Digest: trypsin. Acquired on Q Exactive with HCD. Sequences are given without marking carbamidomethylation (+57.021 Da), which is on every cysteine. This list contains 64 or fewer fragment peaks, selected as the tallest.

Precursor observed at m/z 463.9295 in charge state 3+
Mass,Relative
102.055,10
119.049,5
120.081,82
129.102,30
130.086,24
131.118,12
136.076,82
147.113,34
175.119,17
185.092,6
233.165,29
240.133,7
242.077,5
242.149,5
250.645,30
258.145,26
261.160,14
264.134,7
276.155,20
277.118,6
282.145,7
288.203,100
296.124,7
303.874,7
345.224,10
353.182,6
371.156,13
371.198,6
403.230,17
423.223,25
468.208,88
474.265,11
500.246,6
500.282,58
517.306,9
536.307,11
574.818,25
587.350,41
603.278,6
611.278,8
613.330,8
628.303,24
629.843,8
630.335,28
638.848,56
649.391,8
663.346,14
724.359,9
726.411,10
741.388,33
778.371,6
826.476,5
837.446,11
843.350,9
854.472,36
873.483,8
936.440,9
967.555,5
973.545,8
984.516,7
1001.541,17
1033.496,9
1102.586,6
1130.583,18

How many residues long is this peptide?
Residues: 11.

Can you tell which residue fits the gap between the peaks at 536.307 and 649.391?
Gap of 113.084 observed, consistent with residue mass 113.084 for leucine or isoleucine (L/I).

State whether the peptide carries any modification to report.
No, there is none to report.

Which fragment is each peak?
m/z 102.055: Imm-E
m/z 120.081: Imm-F
m/z 129.102: y1-H2O
m/z 130.086: y1-NH3
m/z 147.113: y1
m/z 242.149: b2
m/z 258.145: y2-H2O
m/z 276.155: y2
m/z 371.198: b6++
m/z 423.223: y3
m/z 500.246: int(DRLD)
m/z 517.306: y8++
m/z 536.307: y4
m/z 574.818: y9++
m/z 613.330: b10-H2O++
m/z 629.843: y10-H2O++
m/z 630.335: y10-NH3++
m/z 638.848: y10++
m/z 649.391: y5
m/z 724.359: b6-NH3
m/z 741.388: b6
m/z 826.476: a7
m/z 837.446: b7-NH3
m/z 854.472: b7
m/z 967.555: b8

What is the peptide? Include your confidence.
IQDRLDILFEK
Confidence in the match: 0.98
Further peaks fit a co-eluting peptide: LFPPSADYPDLR/3 at m/z 464.24, with y1 175.119, b2 261.160, y2 288.203, y3 403.230, y4 500.282, y5 663.346, y6 778.371, y8 936.440, y9 1033.496